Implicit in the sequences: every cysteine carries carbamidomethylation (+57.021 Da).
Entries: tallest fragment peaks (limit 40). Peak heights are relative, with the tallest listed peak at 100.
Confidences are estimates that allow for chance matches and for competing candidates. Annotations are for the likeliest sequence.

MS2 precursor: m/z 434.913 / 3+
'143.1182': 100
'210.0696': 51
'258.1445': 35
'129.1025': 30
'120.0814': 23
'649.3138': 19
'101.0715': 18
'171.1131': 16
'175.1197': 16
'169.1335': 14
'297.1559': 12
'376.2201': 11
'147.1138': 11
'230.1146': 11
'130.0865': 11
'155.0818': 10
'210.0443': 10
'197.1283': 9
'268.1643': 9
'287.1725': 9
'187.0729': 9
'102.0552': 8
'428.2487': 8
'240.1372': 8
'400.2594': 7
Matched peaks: 101.0715 -> Q immonium; 102.0552 -> E immonium; 129.1025 -> y1-H2O+; 130.0865 -> y1-NH3+; 143.1182 -> a2+; 147.1138 -> y1+; 171.1131 -> b2+; 230.1146 -> int TQ; 240.1372 -> b3-H2O+; 258.1445 -> b3+; 297.1559 -> b4-H2O+; 376.2201 -> y3+; 428.2487 -> b5+; 649.3138 -> y6+
Suggested sequence: GISGLLLGSETQK (70%) or GLSGLLLGSETQK (30%)
Leucine and isoleucine cannot be told apart here.

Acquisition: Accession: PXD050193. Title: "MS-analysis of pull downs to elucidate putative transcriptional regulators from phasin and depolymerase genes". Material from Cupriavidus necator H16 was analysed. Digestion of the proteins employed trypsin. Instrument: Q Exactive HF. Fragments with a clear isotope pattern were recalculated as singly charged ions.